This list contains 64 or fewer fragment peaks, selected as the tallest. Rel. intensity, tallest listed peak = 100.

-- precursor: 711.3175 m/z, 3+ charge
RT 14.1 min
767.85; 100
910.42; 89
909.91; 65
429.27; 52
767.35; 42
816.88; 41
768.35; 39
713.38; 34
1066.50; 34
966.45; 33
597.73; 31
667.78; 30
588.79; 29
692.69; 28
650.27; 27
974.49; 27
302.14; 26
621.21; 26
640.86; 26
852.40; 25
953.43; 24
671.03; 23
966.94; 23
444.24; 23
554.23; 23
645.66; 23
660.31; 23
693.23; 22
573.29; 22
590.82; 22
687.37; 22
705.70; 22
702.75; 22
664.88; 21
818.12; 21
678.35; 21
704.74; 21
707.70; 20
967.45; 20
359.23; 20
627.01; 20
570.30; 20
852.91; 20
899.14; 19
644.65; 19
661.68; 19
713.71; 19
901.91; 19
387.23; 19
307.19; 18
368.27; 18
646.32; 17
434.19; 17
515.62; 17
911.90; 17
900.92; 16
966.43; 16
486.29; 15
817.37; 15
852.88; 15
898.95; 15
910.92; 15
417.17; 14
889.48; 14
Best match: SLIDAVNEGDSEQ[+0.9840]LSEHC[+57.0215]K 50% or SLIDAVN[+0.9840]EGDSEQLSEHC[+57.0215]K 30%
Observed mass: 2130.931 Da
What each peak is, assuming the first: y_2 (307.19) | y_3 (444.24) | y_4 (573.29) | y_5 (660.31) | y_13 2+ (767.35) | y_14 2+ (816.88) | y_15 2+ (852.40) | y_16 2+ (909.91) | y_17 2+ (966.45) | b_4 (429.27) | b_7 (713.38)

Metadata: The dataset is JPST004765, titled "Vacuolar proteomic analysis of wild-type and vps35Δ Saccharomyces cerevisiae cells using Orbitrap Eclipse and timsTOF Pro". Sample organism: Saccharomyces cerevisiae. Digestion enzyme: trypsin. Fragment m/z values are accurate only to about 0.5.